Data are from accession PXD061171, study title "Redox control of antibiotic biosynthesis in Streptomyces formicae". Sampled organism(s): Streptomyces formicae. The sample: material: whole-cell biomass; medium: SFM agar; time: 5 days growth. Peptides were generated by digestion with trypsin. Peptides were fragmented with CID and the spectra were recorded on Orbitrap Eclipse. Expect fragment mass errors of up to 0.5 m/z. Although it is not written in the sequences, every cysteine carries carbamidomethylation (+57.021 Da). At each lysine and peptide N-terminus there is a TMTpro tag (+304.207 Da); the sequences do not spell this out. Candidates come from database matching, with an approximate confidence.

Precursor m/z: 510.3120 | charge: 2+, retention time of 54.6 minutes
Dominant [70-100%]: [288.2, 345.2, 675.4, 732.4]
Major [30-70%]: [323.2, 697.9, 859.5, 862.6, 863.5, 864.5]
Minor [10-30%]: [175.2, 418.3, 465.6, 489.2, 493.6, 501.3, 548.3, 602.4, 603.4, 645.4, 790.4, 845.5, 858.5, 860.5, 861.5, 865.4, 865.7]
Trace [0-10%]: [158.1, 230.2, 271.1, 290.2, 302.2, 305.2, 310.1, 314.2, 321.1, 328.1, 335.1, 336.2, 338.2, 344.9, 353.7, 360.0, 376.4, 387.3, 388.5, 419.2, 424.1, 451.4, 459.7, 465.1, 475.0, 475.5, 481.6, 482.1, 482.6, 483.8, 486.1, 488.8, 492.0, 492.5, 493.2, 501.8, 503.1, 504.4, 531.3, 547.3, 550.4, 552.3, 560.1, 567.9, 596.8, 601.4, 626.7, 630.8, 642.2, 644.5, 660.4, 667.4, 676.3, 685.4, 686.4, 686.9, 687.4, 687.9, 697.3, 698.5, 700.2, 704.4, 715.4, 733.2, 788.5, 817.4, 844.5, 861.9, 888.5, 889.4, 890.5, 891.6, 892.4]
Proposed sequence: LAADGLR - weak; alternatively ALADGIR - weak
More than one sequence is compatible with the scan.
Precursor neutral mass: 1018.609 Da
Matched peaks (best match): 175.2 is y1 | 288.2 is y2 | 345.2 is y3 | 531.3 is y5 | 602.4 is y6 | 418.3 is b1 | 489.2 is b2 | 675.4 is b4 | 732.4 is b5 | 845.5 is b6 | 501.3 is p-18^2 | 419.2 is b1+i | 676.3 is b4+i | 733.2 is b5+i